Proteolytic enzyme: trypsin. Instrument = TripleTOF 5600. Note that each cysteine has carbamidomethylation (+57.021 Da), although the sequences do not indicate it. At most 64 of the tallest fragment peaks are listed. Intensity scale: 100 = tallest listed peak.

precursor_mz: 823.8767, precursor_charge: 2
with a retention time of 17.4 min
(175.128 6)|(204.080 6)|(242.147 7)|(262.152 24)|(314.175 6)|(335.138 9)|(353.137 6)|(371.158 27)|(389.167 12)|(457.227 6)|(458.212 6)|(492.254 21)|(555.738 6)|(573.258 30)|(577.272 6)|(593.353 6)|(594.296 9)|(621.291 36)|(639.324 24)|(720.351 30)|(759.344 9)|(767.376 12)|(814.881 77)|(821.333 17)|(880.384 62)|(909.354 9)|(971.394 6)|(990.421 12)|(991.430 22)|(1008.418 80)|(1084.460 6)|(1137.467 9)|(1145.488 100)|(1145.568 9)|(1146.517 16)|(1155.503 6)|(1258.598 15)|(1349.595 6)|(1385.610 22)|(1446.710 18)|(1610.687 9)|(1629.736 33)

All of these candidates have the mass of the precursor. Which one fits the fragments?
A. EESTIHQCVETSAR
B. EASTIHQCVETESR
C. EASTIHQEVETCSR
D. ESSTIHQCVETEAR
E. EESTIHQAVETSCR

B - EASTIHQCVETESR.

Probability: 99%
Ion assignments:
1145.49 → y_9
814.88 → precursor-H2O++
880.38 → y_7
621.29 → y_5
720.35 → y_6
573.26 → y_9++
371.16 → b_4-H2O
262.15 → y_2
1385.61 → b_12
991.43 → y_8-NH3
1258.60 → y_10
389.17 → b_4
767.38 → b_7
990.42 → y_8-H2O
759.34 → y_13++
1155.50 → b_10